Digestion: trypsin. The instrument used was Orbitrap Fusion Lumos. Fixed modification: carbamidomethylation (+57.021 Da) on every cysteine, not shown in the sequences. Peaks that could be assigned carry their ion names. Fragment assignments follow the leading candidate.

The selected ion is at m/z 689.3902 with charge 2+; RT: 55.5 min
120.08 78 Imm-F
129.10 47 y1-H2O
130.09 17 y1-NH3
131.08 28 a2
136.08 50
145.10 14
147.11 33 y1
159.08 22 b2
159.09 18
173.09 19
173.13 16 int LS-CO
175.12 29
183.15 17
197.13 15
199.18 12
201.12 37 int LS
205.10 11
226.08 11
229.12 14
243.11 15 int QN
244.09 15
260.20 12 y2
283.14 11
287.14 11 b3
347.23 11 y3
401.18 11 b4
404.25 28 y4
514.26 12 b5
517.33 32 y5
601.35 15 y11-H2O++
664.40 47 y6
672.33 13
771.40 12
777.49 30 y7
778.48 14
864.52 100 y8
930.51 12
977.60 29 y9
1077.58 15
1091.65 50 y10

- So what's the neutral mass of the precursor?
  Computed: 1376.766 Da. Method: (m/z − 1.00728) × 2.

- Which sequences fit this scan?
  SAQNLSIFLGSLK (secure)